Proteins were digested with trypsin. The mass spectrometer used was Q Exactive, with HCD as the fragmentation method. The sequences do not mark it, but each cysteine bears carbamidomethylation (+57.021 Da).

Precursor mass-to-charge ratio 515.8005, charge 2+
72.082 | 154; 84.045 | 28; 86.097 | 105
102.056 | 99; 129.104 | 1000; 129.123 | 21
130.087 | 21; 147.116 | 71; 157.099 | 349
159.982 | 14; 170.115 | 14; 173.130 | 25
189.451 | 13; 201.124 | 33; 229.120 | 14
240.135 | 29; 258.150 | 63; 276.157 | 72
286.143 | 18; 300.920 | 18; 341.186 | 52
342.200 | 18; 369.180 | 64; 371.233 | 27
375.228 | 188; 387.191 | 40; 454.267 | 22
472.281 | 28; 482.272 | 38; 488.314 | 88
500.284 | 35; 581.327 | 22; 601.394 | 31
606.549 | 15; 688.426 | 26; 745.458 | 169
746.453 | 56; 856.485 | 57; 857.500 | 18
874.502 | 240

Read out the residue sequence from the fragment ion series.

Precursor m/z 515.8005 at 2+ works out to 1029.586 Da neutral mass.

Starting from water plus a proton (19.018), the y series reads from the C-terminus:
y1 147.116: +128.098 = K
y2 276.157: +129.041 = E
y3 375.228: +99.071 = V
y4 488.314: +113.086 = L/I
y5 601.394: +113.080 = L/I
y6 688.426: +87.032 = S
y7 745.458: +57.032 = G
y8 874.502: +129.044 = E
Between the last y ion and the whole peptide (MH+): 156.09 = a gap, perhaps R, or G + V

Series: b; read from: N-terminus; start: a proton (1.007):
b? 157.099: +156.092 = a gap, perhaps R, or G + V
b? 286.143: +129.044 = E

Result: [156.092]EGSLLVEK, incomplete where a mass is shown. Mass does not tell L from I, so L stands for either.

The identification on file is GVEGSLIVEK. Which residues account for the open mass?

156.092 = GV (calculated 156.090)
The peptide's calculated mass is 1029.571 Da.

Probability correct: 0.99
Fragment matches: y1 = 147.116 | y2 = 276.157 | y3 = 375.228 | y4 = 488.314 | y5 = 601.394 | y6 = 688.426 | y7 = 745.458 | y8 = 874.502 | b2 = 157.099 | b3 = 286.143 | y1-NH3 = 130.087 | y8-H2O = 856.485 | a2 = 129.104 | a3 = 258.150 | int SL-CO = 173.130 | int SL = 201.124 | int VE = 229.120 | int GSLI = 371.233 | int EGSL = 387.191 | immonium V = 72.082 | immonium E-H2O = 84.045 | immonium L/I = 86.097 | immonium E = 102.056